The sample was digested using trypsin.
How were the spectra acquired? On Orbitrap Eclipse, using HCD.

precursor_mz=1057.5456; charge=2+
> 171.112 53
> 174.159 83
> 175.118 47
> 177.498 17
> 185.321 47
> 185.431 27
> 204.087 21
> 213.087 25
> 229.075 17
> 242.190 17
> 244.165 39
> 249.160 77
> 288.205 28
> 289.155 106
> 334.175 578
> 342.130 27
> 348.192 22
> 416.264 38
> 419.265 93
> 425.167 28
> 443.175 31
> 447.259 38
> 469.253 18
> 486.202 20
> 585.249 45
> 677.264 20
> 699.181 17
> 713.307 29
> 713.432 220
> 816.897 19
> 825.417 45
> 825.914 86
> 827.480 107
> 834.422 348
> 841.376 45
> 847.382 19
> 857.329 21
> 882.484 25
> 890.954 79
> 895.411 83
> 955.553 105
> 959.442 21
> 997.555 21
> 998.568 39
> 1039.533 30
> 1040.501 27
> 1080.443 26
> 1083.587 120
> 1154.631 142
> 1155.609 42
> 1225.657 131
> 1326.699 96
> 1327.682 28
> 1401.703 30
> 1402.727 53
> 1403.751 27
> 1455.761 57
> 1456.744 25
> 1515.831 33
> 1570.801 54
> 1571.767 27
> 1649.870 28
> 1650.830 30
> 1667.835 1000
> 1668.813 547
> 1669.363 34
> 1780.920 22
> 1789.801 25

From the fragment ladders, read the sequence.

Taking the precursor at m/z 1057.5456 with its charge of 2+, we get a neutral mass of 2113.077 Da.

Reading from the C-terminal end, the y series starts at water plus a proton (19.018):
y1 175.118: +156.100 = R
y2 288.205: +113.087 = L/I
y3 416.264: +128.059 = Q
y? 713.432: +297.168 = a stretch that the mass alone does not identify
y? 827.480: +114.048 = N
y? 1083.587: +256.107 = perhaps Q + Q
y? 1154.631: +71.044 = A
y? 1225.657: +71.026 = A
y? 1326.699: +101.042 = T
y? 1455.761: +129.062 = E
y? 1570.801: +115.040 = D
y? 1667.835: +97.034 = P
y? 1780.920: +113.085 = L/I
Between the last y ion and the whole peptide (MH+): 333.16 = a gap that may be F + W (this step gives no order)

We read the b series from the N-terminus, starting from a proton (1.007):
b2 171.112: +170.105 = a gap that may be A + V, or G + L/I (this step gives no order)
b3 334.175: +163.063 = Y
b4 447.259: +113.084 = L/I

Result: [170.105]YLPDETAA[256.107]N[297.168]QLR, incomplete where a mass is shown. Any L could be I.

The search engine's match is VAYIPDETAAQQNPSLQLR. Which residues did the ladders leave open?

The gap of 170.105 is VA, calculated 170.106.
The gap of 256.107 is QQ, calculated 256.117.
The gap of 297.168 is PSL, calculated 297.169.
Its calculated mass is 2113.080 Da, and the precursor gives 2113.077.

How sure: secure, 99%
Ion assignments: y1 at 175.118, y2 at 288.205, y3 at 416.264, y6 at 713.432, y7 at 827.480, y9 at 1083.587, y10 at 1154.631, y11 at 1225.657, y12 at 1326.699, y13 at 1455.761, y14 at 1570.801, y15 at 1667.835, y15(2+) at 834.422, y16 at 1780.920, y16(2+) at 890.954, b2 at 171.112, b3 at 334.175, b4 at 447.259, y15-17 at 1650.830, y15-18(2+) at 825.417, y15-17(2+) at 825.914, a4 at 419.265, int PD at 213.087, int PDE at 342.130, int AYI at 348.192, int PDET at 443.175, int PDETAA at 585.249